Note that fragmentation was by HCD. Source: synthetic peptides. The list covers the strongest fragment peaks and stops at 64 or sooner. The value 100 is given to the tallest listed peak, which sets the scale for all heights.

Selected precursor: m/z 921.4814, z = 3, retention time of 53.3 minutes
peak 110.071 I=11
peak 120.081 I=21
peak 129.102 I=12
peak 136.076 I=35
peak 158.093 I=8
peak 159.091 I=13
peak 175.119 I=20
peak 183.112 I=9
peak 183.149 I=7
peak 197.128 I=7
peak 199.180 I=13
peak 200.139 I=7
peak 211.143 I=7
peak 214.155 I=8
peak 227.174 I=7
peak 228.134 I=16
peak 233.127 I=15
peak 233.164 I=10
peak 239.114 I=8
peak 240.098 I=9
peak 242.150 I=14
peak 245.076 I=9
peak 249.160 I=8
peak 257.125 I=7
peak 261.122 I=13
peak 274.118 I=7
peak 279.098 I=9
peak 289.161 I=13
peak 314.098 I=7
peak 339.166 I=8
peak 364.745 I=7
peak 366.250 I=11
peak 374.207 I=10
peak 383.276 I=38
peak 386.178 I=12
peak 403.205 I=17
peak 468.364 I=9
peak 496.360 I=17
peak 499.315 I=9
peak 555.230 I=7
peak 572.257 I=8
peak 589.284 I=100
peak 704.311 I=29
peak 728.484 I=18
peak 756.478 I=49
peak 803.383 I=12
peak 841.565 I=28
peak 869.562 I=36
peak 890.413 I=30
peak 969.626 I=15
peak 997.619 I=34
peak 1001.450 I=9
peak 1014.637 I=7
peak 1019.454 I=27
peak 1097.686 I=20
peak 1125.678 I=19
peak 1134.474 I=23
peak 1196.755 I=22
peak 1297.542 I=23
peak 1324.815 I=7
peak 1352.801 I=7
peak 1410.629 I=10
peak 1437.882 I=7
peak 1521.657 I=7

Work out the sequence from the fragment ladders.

The precursor appears at m/z 921.4814 with charge 3+; its neutral mass is 2761.422 Da.

y ions, from the C-terminus, starting at water plus a proton (19.018):
y1 175.119: +156.101 = R
y? 289.161: +114.042 = a gap consistent with N, or G + G
y? 403.205: +114.044 = N
y? 589.284: +186.079 = W
y? 704.311: +115.027 = D
y? 803.383: +99.072 = V
y? 890.413: +87.030 = S
y? 1019.454: +129.041 = E
y? 1134.474: +115.020 = D
y? 1297.542: +163.068 = Y
y? 1410.629: +113.087 = L/I
From the last y ion to the intact peptide (MH+): 1351.80 = an unassigned stretch

b ladder, starting at 1.007 for a proton, read from the N-terminus:
b2 227.174: +226.167 = a gap consistent with L/I + L/I
b3 383.276: +156.102 = R
b4 496.360: +113.084 = L/I
b6 756.478: +260.118 = a gap that may be L/I + M(+15.99), or P + Y (this step gives no order)
b7 869.562: +113.084 = L/I
b8 997.619: +128.057 = Q
b9 1125.678: +128.059 = Q
b11 1352.801: +227.123 = a gap that may be A + R, or L/I + N, or Q + V (this step gives no order)

Combined: [226.167]RL[260.118]LQQ[227.123]LYDESVDWN[114.042]R. These steps give only the mass of each gap. L is written for L/I.

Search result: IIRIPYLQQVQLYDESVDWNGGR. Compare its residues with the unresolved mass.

The gap of 226.167 is II, calculated 226.168.
The gap of 260.118 is PY, calculated 260.116.
The gap of 227.123 is VQ, calculated 227.127.
The gap of 114.042 is GG, calculated 114.043.
The peptide's calculated mass is 2761.419 Da.

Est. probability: 99%
Annotation:
136.076,Imm-Y
158.093,y1-NH3
159.091,Imm-W
175.119,y1
183.149,int. IP-CO
199.180,a2
200.139,int. QV-CO
211.143,int. IP
214.155,int. LQ-CO
227.174,b2
228.134,int. QV
233.127,int. PY-CO
242.150,int. LQ
245.076,int. DE
257.125,int. QQ
261.122,int. PY
279.098,int. YD
289.161,y3
366.250,b3-NH3
374.207,int. IPY
383.276,b3
386.178,y4-NH3
403.205,y4
468.364,a4
496.360,b4
499.315,b8++
572.257,y5-NH3
589.284,y5
704.311,y6
728.484,a6
756.478,b6
803.383,y7
841.565,a7
869.562,b7
890.413,y8
969.626,a8
997.619,b8
1001.450,y9-H2O
1019.454,y9
1097.686,a9
1125.678,b9
1134.474,y10
1297.542,y11
1324.815,a11
1352.801,b11
1410.629,y12
1521.657,y13-NH3